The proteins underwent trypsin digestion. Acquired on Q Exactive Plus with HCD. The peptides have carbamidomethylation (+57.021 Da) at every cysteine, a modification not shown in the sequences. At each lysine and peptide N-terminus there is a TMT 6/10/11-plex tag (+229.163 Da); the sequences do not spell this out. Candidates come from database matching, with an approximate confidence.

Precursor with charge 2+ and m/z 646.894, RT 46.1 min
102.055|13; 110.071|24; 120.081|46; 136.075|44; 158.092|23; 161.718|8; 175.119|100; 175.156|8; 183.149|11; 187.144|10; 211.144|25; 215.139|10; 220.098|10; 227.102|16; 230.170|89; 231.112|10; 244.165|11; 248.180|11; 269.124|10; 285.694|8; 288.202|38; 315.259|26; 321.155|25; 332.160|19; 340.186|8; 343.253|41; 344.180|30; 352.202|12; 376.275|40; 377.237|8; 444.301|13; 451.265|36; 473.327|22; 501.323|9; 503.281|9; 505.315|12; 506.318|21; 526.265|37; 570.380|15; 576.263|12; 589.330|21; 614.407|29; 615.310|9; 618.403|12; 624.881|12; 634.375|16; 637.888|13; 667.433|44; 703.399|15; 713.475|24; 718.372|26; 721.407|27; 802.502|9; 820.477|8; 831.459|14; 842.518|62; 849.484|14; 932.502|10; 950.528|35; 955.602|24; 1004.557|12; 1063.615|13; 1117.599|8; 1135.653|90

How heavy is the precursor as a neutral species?
The expression (m/z − 1.00728) × 2 evaluates to 1291.773 Da.

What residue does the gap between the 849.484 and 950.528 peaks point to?
The spacing comes out at 101.044. That corresponds to threonine (T), residue mass 101.048.

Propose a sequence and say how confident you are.
LTGIVELYR (0.99)

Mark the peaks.
y1 +R	175.119
y3 +LY	451.265
y7	849.484
y8 +T	950.528
b1 +L	343.253
b2 +T	444.301
b3 +G	501.323
b4 +I	614.407
b5 +V	713.475
b6 +E	842.518
b7 +L	955.602
y1-NH3	158.092
y2-NH3	321.155
a1	315.259
a3	473.327
parent-H2O++	637.888
immonium E	102.055
immonium Y	136.075
tag ion	230.170

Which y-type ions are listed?
y1, y3, y7 and y8.